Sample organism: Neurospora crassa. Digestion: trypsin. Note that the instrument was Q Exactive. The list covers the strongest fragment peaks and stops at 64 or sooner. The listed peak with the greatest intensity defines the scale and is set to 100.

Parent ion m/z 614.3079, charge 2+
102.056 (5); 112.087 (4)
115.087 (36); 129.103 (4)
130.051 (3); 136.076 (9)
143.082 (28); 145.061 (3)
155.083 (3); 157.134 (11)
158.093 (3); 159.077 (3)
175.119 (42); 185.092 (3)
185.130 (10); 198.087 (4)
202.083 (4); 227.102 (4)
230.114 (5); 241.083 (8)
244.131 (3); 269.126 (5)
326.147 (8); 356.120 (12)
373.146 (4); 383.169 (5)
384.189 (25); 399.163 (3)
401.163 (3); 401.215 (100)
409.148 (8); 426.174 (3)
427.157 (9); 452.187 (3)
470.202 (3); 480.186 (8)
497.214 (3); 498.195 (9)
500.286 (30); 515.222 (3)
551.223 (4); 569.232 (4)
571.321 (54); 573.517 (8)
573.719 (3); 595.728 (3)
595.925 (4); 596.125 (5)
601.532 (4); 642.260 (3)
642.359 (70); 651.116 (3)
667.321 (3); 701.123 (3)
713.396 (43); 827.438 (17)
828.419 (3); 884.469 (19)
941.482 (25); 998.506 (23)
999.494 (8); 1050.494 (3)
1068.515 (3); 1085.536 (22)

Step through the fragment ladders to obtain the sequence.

The precursor m/z of 614.3079 at charge 2+ translates to a neutral mass of 1226.601 Da.

y series, read from the C-terminus, beginning at water plus a proton (19.018):
y1 175.119: +156.101 = R
y3 401.215: +226.096 = tentatively E + P, order unknown
y4 500.286: +99.071 = V
y5 571.321: +71.035 = A
y6 642.359: +71.038 = A
y7 713.396: +71.037 = A
y8 827.438: +114.042 = N
y9 884.469: +57.031 = G
y10 941.482: +57.013 = G
y11 998.506: +57.024 = G
y12 1085.536: +87.030 = S
Step from the last y ion to MH+: 142.07 = perhaps A + A

Reading from the N-terminal end, the b series starts at a proton (1.007):
b2 143.082: +142.075 = perhaps A + A
b3 230.114: +87.032 = S
b ion 515.222: +285.108 = a gap (residues unknown)

Putting the steps together: [142.075]SGGGNAAAV[226.096]R. This is not a full sequence.

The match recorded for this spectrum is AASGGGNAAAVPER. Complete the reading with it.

AA weighs 142.074, for the gap of 142.075.
PE weighs 226.095, for the gap of 226.096.
Peptide mass: 1226.600 Da (calculated).

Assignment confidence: secure
Ion assignments: imm E (102.056) | imm R-NH3 (112.087) | a2 (115.087) | b2 (143.082) | int. SG (145.061) | y1-NH3 (158.093) | int. AS (159.077) | y1 (175.119) | int. SGG (202.083) | int. PE (227.102) | b3 (230.114) | b4-H2O (269.126) | b5-H2O (326.147) | b6-H2O (383.169) | y3-NH3 (384.189) | y3 (401.215) | b7-H2O (497.214) | b7-NH3 (498.195) | y4 (500.286) | b7 (515.222) | b8-NH3 (569.232) | y5 (571.321) | y6 (642.359) | y7 (713.396) | y8 (827.438) | y9 (884.469) | y10 (941.482) | y11 (998.506) | y12-NH3 (1068.515) | y12 (1085.536)